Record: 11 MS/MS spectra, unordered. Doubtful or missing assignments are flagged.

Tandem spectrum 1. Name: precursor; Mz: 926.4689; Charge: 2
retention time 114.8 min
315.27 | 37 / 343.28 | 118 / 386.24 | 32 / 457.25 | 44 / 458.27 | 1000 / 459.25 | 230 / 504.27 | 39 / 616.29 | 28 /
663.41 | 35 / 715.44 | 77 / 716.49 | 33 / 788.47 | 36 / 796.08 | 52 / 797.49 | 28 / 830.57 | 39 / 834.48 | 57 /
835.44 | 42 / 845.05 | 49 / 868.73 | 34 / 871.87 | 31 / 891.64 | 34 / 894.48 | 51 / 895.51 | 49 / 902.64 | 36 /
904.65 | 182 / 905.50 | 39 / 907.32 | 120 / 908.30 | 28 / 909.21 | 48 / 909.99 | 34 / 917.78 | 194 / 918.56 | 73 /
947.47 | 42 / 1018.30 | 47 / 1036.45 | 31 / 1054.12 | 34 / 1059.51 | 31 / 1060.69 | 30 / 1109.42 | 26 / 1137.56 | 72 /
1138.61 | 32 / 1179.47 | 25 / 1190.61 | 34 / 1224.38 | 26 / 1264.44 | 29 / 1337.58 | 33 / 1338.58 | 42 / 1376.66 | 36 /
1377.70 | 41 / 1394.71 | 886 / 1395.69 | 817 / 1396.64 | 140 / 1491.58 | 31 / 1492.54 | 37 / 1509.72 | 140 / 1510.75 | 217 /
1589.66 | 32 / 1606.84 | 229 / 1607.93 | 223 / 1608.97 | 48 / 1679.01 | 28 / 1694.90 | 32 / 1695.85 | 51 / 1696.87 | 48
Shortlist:
- [TMT6plex]-IN[Deamidated]GTVTENMSLTDAR (confidence 0.99)
Protein's organism: Homo sapiens
Ions assigned: 315.27: a1; 343.28: b1; 458.27: b2; 459.25: b2+i; 616.29: b4; 715.44: b5; 716.49: b5+i; 788.47: a6; 907.32: y8; 908.30: y8+i; 917.78: precursor-H2O^2; 1036.45: y9; 1059.51: b8; 1137.56: y10; 1138.61: y10+i; 1190.61: b9; 1337.58: y12; 1376.66: y13-H2O; 1377.70: y13-NH3; 1394.71: y13; 1395.69: y13+i; 1509.72: y14; 1606.84: b13; 1607.93: b13+i

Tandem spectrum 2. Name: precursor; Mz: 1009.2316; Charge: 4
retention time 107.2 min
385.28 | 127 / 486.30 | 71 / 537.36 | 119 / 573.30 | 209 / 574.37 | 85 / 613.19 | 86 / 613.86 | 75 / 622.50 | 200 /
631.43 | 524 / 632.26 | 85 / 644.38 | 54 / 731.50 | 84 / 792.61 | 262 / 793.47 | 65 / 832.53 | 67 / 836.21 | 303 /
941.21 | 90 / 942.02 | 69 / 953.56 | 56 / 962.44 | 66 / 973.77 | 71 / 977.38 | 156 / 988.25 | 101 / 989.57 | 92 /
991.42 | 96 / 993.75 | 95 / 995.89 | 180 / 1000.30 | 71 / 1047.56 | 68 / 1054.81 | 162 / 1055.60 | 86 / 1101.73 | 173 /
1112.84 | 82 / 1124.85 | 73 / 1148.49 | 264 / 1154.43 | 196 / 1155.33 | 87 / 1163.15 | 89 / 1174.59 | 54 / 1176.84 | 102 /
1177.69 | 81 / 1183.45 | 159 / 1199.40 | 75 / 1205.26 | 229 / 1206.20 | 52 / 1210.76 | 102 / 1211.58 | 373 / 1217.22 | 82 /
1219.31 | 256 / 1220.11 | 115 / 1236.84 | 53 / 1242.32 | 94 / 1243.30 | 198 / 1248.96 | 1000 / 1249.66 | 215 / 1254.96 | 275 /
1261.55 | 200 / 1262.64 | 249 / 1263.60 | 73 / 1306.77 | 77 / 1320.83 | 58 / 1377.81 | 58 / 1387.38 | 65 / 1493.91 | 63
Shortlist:
- [TMT6plex]-GSVSHSEC[Carbamidomethyl]STPPQSPLNIDTLSSC[Carbamidomethyl]SQ[Deamidated]SQTSASTLPR (confidence 0.35)
- [TMT6plex]-GSVSHSEC[Carbamidomethyl]STPPQSPLNIDTLSSC[Carbamidomethyl]SQSQTSASTLPR at M+1 (confidence 0.30)
- [TMT6plex]-GSVSHSEC[Carbamidomethyl]STPPQSPLN[Deamidated]IDTLSSC[Carbamidomethyl]SQSQTSASTLPR (confidence 0.10)
- [TMT6plex]-GSVSHSEC[Carbamidomethyl]STPPQSPLNIDTLSSC[Carbamidomethyl]SQSQ[Deamidated]TSASTLPR (confidence 0.05)
- something else (confidence 0.20)
Deamidation and a 13C precursor both add about 1 Da.
Protein's organism: Homo sapiens
Ions assigned, taking the likeliest candidate: 385.28: y3; 486.30: y4; 537.36: b8^2; 573.30: y5; 574.37: y5+i; 631.43: b10^2; 644.38: y6; 731.50: y7; 792.61: b13^2; 832.53: y8; 836.21: b14^2; 941.21: b16^2; 1047.56: y10; 1054.81: b18^2; 1217.22: y23-H2O^2; 1219.31: b21^2; 1261.55: b10; 1262.64: b22^2; 1387.38: y26^2

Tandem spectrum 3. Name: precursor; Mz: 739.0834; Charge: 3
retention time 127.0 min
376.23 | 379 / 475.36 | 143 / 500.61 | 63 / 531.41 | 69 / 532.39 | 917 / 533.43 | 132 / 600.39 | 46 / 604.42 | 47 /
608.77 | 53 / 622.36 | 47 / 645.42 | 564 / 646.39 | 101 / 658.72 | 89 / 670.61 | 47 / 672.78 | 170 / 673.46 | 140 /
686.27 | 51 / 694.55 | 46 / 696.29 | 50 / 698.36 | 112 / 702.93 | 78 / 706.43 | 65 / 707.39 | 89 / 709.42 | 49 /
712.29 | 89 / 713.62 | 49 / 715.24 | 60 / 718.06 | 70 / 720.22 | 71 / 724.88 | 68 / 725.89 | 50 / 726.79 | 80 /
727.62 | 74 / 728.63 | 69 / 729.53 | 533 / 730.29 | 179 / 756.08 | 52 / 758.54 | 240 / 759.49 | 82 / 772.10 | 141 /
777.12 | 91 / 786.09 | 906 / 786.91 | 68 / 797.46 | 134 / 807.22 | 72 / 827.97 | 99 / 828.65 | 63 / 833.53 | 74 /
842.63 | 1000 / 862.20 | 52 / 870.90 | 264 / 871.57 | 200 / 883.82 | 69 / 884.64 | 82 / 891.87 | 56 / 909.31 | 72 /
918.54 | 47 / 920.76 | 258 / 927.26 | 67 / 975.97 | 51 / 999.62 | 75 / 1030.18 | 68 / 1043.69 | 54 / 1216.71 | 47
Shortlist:
- [TMT6plex]-VMTHVSN[Deamidated]GC[Carbamidomethyl]QLLLGVK[TMT6plex] (confidence 0.95)
Protein's organism: Homo sapiens
Ions assigned: 376.23: y1; 475.36: y2; 532.39: y3; 533.43: y3+i; 645.42: y4; 646.39: y4+i; 672.78: b10^2; 698.36: b4; 729.53: b11^2; 758.54: y5; 777.12: b12-H2O^2; 786.09: b12^2; 797.46: b5; 827.97: y13^2; 842.63: b13^2; 870.90: b14^2; 871.57: y6; 884.64: b6; 920.76: b15^2

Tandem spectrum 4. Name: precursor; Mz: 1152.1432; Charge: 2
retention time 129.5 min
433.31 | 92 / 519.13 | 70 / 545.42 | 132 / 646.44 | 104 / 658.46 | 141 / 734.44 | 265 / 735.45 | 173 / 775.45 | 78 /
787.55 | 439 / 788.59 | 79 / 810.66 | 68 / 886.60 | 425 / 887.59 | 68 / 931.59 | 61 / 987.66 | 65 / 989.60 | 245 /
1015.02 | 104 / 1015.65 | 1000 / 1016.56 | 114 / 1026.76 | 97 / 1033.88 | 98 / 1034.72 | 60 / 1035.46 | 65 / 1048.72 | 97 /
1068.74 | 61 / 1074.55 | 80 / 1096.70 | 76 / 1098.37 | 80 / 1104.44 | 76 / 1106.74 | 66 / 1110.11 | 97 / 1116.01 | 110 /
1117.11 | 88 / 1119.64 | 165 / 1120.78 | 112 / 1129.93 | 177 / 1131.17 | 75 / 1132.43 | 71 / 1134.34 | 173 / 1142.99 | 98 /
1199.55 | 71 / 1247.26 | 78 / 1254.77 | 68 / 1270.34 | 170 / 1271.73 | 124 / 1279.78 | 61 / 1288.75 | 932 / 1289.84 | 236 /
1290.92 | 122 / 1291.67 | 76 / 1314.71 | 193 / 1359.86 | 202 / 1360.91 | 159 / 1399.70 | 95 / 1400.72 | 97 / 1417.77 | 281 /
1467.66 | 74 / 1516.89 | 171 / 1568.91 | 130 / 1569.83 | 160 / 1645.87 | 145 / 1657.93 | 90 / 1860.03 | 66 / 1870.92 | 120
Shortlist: unknown

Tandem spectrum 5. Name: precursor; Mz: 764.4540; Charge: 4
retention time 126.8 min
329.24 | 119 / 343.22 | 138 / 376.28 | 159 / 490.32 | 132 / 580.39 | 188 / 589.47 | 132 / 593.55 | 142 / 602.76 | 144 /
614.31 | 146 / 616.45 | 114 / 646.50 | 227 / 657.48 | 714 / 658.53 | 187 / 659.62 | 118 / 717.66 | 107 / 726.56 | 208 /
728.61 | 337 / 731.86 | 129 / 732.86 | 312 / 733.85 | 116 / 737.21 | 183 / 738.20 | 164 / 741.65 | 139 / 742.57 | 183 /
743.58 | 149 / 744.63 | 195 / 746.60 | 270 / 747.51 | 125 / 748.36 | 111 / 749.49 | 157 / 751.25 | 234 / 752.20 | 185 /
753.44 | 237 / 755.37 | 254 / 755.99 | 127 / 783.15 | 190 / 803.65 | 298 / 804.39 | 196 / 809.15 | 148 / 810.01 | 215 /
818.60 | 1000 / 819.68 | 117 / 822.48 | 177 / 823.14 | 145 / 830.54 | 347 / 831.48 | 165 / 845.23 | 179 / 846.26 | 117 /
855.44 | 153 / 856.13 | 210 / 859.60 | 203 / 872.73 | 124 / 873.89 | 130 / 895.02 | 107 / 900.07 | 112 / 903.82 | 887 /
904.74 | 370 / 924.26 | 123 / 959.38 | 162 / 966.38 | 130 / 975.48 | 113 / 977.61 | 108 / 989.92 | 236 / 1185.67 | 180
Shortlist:
- [TMT6plex]-ISADTIFVTAPHK[TMT6plex]PTSGIIGVNK[TMT6plex] at M+1 (confidence 0.99)
Protein's organism: Homo sapiens
Ions assigned: 343.22: b1; 376.28: y1; 490.32: y2; 589.47: y3; 616.45: b4; 646.50: y4; 732.86: b12-H2O^2; 830.54: b6; 831.48: b6+i; 872.73: y6; 903.82: y13^2; 977.61: b7; 989.92: y15^2

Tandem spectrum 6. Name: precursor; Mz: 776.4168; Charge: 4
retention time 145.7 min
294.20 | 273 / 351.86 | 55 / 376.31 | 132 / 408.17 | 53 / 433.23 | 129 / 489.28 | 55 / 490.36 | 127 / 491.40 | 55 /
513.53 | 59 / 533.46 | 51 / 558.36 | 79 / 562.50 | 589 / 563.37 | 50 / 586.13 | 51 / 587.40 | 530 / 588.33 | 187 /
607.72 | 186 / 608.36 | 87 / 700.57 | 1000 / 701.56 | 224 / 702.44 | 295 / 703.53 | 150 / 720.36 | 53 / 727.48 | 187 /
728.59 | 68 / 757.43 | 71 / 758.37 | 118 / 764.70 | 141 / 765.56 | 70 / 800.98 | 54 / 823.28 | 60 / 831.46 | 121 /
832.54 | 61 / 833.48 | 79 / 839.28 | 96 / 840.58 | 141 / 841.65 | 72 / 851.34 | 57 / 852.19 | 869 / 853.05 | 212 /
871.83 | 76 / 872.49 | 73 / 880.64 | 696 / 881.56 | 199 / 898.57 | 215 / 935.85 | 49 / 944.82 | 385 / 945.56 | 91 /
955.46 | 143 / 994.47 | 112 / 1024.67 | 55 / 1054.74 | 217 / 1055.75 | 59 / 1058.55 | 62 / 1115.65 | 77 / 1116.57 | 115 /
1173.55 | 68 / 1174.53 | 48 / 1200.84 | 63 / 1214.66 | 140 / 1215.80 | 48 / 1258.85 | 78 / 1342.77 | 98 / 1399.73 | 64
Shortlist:
- [TMT6plex]-TLLGIIDC[Carbamidomethyl]VQGPPAMLQAYEDPGGK[TMT6plex] at M+1 (confidence 0.99)
Protein's organism: Homo sapiens
Ions assigned: 294.20: y4^2; 351.86: y5^2; 376.31: y1; 433.23: y2; 490.36: y3; 491.40: y3+i; 533.46: y8^2; 587.40: y4; 588.33: y4+i; 700.57: b11^2; 702.44: y5; 703.53: y5+i; 727.48: b5; 728.59: b5+i; 831.46: y6; 832.54: y6+i; 840.58: b6; 841.65: b6+i; 852.19: y14^2; 880.64: y15^2; 898.57: b15^2; 944.82: y16^2; 955.46: b16^2 or b7; 994.47: y7; 1054.74: b18^2; 1115.65: b8; 1200.84: b20^2; 1214.66: b9; 1215.80: b9+i; 1342.77: b10; 1399.73: b11

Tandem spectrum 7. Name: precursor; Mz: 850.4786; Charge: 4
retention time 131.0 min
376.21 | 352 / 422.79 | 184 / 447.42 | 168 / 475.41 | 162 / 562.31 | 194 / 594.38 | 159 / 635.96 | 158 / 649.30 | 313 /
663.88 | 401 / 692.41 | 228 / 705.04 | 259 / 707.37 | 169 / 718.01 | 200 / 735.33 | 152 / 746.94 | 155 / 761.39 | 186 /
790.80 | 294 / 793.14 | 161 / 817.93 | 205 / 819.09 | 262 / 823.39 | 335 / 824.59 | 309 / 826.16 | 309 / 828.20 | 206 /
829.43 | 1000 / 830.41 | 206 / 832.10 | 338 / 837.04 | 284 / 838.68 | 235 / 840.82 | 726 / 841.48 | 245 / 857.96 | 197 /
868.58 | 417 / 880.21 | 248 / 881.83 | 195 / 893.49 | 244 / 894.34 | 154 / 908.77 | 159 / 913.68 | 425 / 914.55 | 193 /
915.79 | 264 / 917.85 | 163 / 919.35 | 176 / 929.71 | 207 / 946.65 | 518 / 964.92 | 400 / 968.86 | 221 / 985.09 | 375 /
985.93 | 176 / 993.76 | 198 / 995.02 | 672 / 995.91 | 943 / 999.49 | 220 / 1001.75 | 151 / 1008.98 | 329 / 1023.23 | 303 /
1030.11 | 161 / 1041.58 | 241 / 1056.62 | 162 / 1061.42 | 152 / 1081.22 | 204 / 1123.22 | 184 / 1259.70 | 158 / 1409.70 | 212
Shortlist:
- [TMT6plex]-SVFETSLDSDVPLQAATHK[TMT6plex]PEVIVK[TMT6plex] at M+1 (confidence 0.70)
- [TMT6plex]-SVFETSLDSDVPLQ[Deamidated]AATHK[TMT6plex]PEVIVK[TMT6plex] (confidence 0.20)
Deamidation and a 13C precursor both add about 1 Da.
Protein's organism: Homo sapiens
Ions assigned, taking the likeliest candidate: 376.21: y1; 475.41: y2; 635.96: y7^2; 663.88: y14^3; 692.41: b4; 735.33: y16^3; 826.16: y11^2; 829.43: b19^3; 880.21: b6; 913.68: y6; 914.55: y6+i; 946.65: y13^2; 995.02: y14^2 or y23^3; 995.91: b17^2; 1259.70: y19^2; 1409.70: b11

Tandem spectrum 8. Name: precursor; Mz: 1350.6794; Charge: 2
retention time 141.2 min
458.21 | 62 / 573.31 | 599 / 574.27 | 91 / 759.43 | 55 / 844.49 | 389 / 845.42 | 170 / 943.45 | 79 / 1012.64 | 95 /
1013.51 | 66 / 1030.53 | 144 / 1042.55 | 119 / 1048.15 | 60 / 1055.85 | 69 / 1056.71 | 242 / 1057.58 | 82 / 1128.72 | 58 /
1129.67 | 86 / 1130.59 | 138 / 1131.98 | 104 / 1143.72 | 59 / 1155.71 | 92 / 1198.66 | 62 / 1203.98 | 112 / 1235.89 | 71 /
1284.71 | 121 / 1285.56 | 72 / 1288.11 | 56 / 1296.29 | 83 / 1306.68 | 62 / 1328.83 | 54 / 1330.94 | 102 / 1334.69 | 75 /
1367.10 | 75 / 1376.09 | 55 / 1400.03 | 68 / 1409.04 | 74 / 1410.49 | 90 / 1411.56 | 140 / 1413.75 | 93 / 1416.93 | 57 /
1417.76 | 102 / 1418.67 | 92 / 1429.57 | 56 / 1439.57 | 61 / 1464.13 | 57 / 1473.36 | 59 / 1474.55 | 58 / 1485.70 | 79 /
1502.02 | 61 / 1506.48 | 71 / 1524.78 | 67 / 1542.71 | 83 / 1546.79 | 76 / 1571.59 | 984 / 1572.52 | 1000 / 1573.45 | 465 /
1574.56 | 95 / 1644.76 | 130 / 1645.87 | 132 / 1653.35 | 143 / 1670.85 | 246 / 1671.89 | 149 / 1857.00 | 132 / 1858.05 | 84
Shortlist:
- [TMT6plex]-VEN[Deamidated]GEGTIPVESSDIVPTWDGIR (confidence 0.90)
Protein's organism: Homo sapiens
Ions assigned: 458.21: b2; 573.31: b3; 574.27: b3+i; 759.43: b5; 844.49: y7; 845.42: y7+i; 943.45: y8; 1012.64: b8-H2O; 1030.53: b8; 1056.71: y9; 1057.58: y9+i; 1198.66: a10; 1644.76: b14; 1645.87: b14+i; 1670.85: y15; 1671.89: y15+i; 1857.00: b16; 1858.05: b16+i

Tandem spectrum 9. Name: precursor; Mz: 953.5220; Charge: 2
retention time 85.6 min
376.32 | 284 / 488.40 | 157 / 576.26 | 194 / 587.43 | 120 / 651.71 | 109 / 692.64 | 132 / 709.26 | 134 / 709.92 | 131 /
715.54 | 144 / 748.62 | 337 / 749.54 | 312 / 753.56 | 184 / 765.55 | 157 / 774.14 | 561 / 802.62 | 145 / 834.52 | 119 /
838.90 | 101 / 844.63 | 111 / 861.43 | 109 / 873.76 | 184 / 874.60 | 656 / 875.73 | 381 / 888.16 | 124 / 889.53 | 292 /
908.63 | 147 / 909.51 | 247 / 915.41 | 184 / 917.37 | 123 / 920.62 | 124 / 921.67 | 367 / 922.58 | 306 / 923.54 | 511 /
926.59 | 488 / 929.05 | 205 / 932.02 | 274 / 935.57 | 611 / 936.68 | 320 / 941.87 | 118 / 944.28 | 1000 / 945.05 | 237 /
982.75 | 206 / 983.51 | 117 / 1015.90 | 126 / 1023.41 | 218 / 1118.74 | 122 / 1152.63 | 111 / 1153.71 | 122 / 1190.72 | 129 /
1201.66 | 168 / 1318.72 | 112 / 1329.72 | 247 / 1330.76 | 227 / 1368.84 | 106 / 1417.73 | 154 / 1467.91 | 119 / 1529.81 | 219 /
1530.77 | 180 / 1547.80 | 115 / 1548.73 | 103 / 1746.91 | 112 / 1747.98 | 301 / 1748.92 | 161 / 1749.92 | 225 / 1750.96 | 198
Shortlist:
- [TMT6plex]-EEVQSLREEAEK[TMT6plex] at M+1 (confidence 0.99)
Protein's organism: Homo sapiens
Ions assigned: 376.32: y1; 488.40: b2 or y2-NH3; 576.26: y3; 587.43: b3; 715.54: b4; 774.14: y11^2; 802.62: b5; 834.52: y5; 915.41: b6; 944.28: precursor-H2O^2; 1190.72: y8; 1318.72: y9; 1329.72: b9; 1330.76: b9+i; 1417.73: y10; 1529.81: b11; 1530.77: b11+i

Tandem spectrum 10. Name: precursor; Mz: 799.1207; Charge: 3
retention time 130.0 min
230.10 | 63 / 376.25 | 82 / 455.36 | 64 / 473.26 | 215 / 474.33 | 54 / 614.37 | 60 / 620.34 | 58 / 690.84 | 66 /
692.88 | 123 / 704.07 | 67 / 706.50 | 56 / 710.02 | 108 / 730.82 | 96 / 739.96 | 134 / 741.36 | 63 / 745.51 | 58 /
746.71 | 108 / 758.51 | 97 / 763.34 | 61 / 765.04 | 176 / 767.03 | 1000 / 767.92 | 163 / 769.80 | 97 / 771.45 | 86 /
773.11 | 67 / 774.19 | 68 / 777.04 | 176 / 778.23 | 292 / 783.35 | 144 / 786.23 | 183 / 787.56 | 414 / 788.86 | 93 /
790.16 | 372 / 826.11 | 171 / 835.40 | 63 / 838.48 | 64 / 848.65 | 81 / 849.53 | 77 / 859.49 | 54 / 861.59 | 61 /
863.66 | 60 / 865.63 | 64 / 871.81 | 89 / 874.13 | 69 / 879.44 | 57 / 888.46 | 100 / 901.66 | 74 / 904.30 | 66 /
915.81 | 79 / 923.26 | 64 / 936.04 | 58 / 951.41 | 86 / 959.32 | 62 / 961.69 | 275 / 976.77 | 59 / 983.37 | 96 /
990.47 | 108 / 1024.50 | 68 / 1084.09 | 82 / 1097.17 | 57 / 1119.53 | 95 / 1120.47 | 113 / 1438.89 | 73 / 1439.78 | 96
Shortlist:
- [TMT6plex]-NYILDQWEIC[Carbamidomethyl]K[TMT6plex]PK[TMT6plex] at M+1 (confidence 0.55)
- something else (confidence 0.45)
Ions assigned: 376.25: y1; 455.36: y2-H2O; 473.26: y2; 474.33: y2+i; 620.34: b3; 710.02: y7^2; 765.04: y8-H2O^2; 783.35: b10^2; 848.65: b5; 888.46: y10^2; 961.69: b11^2; 990.47: y4

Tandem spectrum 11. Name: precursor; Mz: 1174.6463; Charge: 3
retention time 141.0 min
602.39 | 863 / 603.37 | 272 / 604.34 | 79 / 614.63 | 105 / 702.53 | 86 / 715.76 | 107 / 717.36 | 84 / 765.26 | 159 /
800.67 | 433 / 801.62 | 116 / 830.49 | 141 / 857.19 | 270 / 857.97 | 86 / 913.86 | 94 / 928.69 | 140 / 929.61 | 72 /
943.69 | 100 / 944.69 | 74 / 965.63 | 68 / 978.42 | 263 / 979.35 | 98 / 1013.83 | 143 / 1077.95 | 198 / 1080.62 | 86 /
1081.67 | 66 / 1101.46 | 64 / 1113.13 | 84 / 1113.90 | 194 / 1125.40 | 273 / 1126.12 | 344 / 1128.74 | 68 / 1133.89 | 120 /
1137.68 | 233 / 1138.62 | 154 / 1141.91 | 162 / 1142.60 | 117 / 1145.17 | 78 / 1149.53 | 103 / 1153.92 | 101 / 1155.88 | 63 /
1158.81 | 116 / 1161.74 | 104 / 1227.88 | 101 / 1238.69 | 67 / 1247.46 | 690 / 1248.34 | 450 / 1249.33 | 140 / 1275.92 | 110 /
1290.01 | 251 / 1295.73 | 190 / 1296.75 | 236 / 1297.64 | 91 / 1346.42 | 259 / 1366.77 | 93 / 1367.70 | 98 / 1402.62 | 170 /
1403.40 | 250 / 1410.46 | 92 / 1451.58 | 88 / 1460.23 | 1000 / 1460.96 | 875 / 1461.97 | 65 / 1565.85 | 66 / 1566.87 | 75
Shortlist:
- [TMT6plex]-K[TMT6plex]DLLPSDMAVALLEAQ[Deamidated]AGTGHIIDPATSAR at M+1 (confidence 0.55)
- [TMT6plex]-K[TMT6plex]DLLPSDMAVALLEAQAGTGHIIDPATSAR at M+2 (confidence 0.35)
Deamidation and a 13C precursor both add about 1 Da.
Protein's organism: Homo sapiens
Ions assigned, taking the likeliest candidate: 602.39: y6; 603.37: y6+i; 614.63: b7^2; 702.53: b2; 717.36: y7; 765.26: b10^2; 800.67: b11^2; 830.49: y8; 857.19: b12^2; 913.86: b13^2; 928.69: b4; 929.61: b4+i; 943.69: y9; 944.69: y9+i; 978.42: b14^2; 1013.83: b15^2; 1080.62: y10; 1081.67: y10+i; 1113.90: b17^2; 1137.68: y11; 1138.62: y11+i; 1142.60: b18^2; 1227.88: b7; 1238.69: y12; 1290.01: b21^2; 1295.73: y13; 1346.42: b22^2; 1366.77: y14; 1367.70: y14+i; 1410.46: y28^2; 1451.58: b24-H2O^2; 1460.23: b24^2; 1566.87: y16

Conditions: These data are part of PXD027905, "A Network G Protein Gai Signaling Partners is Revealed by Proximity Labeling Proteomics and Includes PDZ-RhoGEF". Organism of origin: Homo sapiens. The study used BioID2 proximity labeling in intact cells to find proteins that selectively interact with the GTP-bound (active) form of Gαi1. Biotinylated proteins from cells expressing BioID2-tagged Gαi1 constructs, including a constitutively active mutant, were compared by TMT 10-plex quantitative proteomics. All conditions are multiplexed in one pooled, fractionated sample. The enzyme used for digestion was trypsin. Instrument and fragmentation method: Orbitrap Fusion, CID. Low-resolution MS/MS; allow 0.5 m/z on fragment masses.